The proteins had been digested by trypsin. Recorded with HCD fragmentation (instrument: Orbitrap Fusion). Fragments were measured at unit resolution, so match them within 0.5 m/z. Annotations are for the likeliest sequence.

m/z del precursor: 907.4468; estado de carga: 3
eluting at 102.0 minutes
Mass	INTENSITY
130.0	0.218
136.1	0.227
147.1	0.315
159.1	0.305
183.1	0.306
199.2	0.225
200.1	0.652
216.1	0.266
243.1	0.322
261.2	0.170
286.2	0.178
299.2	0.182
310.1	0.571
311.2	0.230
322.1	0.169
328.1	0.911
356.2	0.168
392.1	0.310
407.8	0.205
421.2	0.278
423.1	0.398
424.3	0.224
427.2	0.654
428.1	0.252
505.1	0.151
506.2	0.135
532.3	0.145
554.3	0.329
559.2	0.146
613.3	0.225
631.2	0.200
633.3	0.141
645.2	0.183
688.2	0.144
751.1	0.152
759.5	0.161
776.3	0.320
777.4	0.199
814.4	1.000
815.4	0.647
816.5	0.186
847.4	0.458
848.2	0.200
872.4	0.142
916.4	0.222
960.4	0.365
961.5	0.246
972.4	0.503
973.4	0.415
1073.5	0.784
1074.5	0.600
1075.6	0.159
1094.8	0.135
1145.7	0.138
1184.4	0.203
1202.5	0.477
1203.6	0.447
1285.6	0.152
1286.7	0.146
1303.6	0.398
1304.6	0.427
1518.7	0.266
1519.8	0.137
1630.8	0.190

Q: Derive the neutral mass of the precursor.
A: 2719.319 Da; that is (m/z − 1.00728) times 3.

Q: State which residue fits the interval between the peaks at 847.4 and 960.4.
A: That is a gap of 113.0, so it matches leucine or isoleucine (L/I) (residue mass 113.1).

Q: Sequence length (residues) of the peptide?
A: 23 amino acid residues.

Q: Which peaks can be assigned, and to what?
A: 147.1 is y(1)+ | 310.1 is y(2)+ | 423.1 is y(3)+ | 554.3 is y(4)+ | 814.4 is y(6)+ | 407.8 is y(6)++ | 972.4 is y(8)+ | 1073.5 is y(9)+ | 1303.6 is y(11)+ | 200.1 is b(2)+ | 328.1 is b(3)+ | 427.2 is b(4)+ | 613.3 is b(5)+ | 776.3 is b(6)+ | 847.4 is b(7)+ | 960.4 is b(8)+ | 645.2 is b(11)++ | 130.0 is y(1)-NH3+ | 1285.6 is y(11)-H2O+ | 1184.4 is y(10)-H2O+ or b(10)-H2O+ | 1202.5 is y(10)+ or b(10)+ | 1518.7 is y(13)+ or b(13)+ | 1630.8 is b(14)-NH3+ or y(14)-NH3+ | 136.1 is Imm-Y | 159.1 is Imm-W | 428.1 is b(4)+ isotope | 777.4 is b(6)+ isotope | 815.4 is y(6)+ isotope | 848.2 is b(7)+ isotope | 961.5 is b(8)+ isotope | 1074.5 is y(9)+ isotope | 1286.7 is y(11)-H2O+ isotope

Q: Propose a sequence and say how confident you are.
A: AQQVWYAIIESQTETGTPYMLYK [confident, 99%]